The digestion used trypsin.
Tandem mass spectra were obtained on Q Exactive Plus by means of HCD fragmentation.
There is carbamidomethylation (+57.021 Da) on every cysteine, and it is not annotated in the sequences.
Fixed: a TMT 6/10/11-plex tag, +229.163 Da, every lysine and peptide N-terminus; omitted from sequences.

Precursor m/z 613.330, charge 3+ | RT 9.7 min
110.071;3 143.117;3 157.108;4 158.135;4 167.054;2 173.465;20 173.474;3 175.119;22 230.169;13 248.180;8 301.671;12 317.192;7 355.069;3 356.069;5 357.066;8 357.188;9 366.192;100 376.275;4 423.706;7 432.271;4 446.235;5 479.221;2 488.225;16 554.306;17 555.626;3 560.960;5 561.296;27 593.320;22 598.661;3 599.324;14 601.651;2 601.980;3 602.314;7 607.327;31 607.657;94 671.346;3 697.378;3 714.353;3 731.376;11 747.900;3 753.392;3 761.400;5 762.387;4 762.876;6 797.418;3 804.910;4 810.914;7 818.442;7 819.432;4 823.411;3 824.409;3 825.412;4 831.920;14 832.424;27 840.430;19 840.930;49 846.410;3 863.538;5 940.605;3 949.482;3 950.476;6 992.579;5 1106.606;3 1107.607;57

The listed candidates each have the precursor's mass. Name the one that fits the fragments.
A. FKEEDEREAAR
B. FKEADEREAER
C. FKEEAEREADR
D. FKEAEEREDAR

A - FKEEDEREAAR.

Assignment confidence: 0.99
Fragment annotation:
y1: 175.12
y3: 317.19
y4: 446.24
y5^2: 301.67
y6: 731.38
y6^2: 366.19
y7: 846.41
y7^2: 423.71
y8^2: 488.23
b3: 863.54
b3^2: 432.27
b4: 992.58
b5: 1107.61
b5^2: 554.31
b8^2: 761.40
y1-18: 157.11
y6-17: 714.35
y6-18^2: 357.19
y8-18^2: 479.22
parent-18^3: 607.33
parent-17^3: 607.66
cleaved tag: 230.17